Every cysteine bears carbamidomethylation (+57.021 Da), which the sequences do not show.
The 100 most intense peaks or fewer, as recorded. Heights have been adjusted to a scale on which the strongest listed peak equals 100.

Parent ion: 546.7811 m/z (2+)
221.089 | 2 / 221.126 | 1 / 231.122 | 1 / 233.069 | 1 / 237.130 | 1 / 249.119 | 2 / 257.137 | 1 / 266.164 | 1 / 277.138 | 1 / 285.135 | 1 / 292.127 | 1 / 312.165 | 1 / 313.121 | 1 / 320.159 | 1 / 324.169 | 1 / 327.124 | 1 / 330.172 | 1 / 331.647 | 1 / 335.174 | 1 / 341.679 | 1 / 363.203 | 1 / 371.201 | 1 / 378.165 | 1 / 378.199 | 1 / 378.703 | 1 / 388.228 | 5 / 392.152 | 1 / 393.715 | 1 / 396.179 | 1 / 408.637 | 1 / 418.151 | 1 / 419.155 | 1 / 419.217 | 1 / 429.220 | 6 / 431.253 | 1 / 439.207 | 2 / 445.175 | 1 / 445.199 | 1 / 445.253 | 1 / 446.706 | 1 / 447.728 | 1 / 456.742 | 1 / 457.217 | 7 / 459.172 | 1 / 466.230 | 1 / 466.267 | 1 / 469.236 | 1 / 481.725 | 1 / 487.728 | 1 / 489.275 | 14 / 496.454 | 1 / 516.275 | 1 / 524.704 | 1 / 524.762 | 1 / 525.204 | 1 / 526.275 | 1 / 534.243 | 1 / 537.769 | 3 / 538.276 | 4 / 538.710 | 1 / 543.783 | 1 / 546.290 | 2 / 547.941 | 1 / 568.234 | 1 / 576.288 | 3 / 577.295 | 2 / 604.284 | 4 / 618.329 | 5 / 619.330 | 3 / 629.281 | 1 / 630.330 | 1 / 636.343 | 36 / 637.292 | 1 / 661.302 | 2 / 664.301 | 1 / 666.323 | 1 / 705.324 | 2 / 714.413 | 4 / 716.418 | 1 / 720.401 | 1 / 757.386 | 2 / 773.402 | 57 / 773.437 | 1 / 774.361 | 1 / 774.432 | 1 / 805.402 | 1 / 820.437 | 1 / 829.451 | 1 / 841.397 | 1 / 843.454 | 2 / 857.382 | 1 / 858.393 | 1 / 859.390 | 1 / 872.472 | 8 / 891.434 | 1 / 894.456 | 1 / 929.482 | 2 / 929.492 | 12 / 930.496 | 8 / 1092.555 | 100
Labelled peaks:
| m/z | ion |
|---|---|
| 388.228 | y_3 |
| 489.275 | y_4 |
| 636.343 | y_5 |
| 773.402 | y_6 |
| 872.472 | y_7 |
| 929.492 | y_8 |
| 221.089 | b_2 |
| 320.159 | b_3 |
| 457.217 | b_4 |
| 604.284 | b_5 |
| 371.201 | y_3-NH3 |
| 618.329 | y_5-H2O |
| 378.199 | y_6-H2O^2+ |
| 439.207 | b_4-H2O |
| 429.220 | a_4 |
| 576.288 | a_5 |
| 537.769 | p-H2O^2+ |
| 1092.555 | p |
| 257.137 | internal HF-CO |
| 285.135 | internal HF |
| 538.276 | p-H2O^2+ isotope |
| 619.330 | y_5-H2O isotope |
| 930.496 | y_8 isotope |
Plausible peptides:
1. YGVHFTVNR | 99%
PTMs: none
Chemical formula: C50H73N15O13
Source protein: Tyrosine--tRNA ligase (tyrS, B8GWL9)
Residues: 147-155
Organism: Caulobacter vibrioides
Precursor neutral mass: 1091.548 Da
Termini: one end was not made by the enzyme
Order not fixed by the main ion series: V7-R9

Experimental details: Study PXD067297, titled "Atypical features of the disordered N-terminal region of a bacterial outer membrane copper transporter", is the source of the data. Source species: Caulobacter vibrioides NA1000. Digest: trypsin. Analysis was carried out on timsTOF Pro.